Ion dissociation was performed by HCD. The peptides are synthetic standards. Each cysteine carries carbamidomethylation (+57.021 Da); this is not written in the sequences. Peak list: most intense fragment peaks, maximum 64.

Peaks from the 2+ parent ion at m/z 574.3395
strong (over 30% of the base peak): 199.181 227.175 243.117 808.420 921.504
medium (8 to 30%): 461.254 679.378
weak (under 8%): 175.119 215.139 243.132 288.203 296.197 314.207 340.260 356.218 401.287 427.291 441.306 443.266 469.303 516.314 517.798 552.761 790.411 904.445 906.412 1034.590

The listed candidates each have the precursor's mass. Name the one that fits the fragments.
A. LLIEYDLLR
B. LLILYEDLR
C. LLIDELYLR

It's A: LLIEYDLLR. In terms of matched b and y ions, the counts are 13 for A, 9 for B and 9 for C.

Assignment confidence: 99%
Annotated peaks: {"y1": 175.119, "a2": 199.181, "internal IE-CO": 215.139, "b2": 227.175, "internal IE": 243.132, "y2": 288.203, "b3": 340.260, "internal LIE": 356.218, "y3": 401.287, "a4": 441.306, "y7++": 461.254, "b4": 469.303, "y4": 516.314, "y8++": 517.798, "y5": 679.378, "y6-H2O": 790.411, "y6": 808.420, "y7": 921.504, "y8": 1034.590}